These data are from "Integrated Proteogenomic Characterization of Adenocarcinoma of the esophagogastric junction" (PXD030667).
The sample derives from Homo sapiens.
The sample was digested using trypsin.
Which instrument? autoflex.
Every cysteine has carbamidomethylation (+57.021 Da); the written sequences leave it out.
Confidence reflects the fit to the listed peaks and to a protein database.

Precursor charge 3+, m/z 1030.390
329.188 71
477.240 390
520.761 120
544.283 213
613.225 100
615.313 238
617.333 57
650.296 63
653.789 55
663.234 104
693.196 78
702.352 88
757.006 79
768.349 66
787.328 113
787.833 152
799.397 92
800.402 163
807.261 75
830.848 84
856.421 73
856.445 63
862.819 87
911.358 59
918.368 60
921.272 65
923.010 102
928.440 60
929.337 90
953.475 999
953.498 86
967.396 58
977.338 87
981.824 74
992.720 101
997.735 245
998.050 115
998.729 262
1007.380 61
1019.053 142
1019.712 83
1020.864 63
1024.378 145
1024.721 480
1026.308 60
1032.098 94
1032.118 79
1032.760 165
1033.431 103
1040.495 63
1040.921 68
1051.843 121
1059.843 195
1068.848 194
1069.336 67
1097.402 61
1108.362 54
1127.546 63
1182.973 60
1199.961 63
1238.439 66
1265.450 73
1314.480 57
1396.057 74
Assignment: HCDSINSDFGS[Phospho]ESGGCGDSSPGPSASQGPR
Estimated confidence: weak
Alternative assignments: HCDS[Phospho]INSDFGSESGGCGDSSPGPSASQGPR (very weak); HCDSINS[Phospho]DFGSESGGCGDSSPGPSASQGPR (very weak); HCDSINSDFGSES[Phospho]GGCGDSSPGPSASQGPR (very weak)
Source protein: Serine/threonine-protein kinase Nek9 (NEK9, Q8TD19)
Protein positions: 10-39
Taxon: Homo sapiens
Explained peaks under the best match: 329.188 -> y3, 477.240 -> y10++, 520.761 -> y11++, 544.283 -> y5, 613.225 -> b5, 615.313 -> y6, 650.296 -> y14++, 702.352 -> y7, 787.328 -> y17++, 787.833 -> y17++ M+1, 799.397 -> y8, 807.261 -> b15-NH3++, 830.848 -> y18++, 856.421 -> y9, 929.337 -> b8, 953.475 -> y10, 981.824 -> b18++, 997.735 -> p-H3PO4+++, 1007.380 -> y21++, 1024.378 -> p-H2O+++, 1024.721 -> p-NH3+++, 1040.495 -> y11, 1059.843 -> b20-H2O++, 1068.848 -> b20++, 1108.362 -> b21-H2O++, 1127.546 -> y12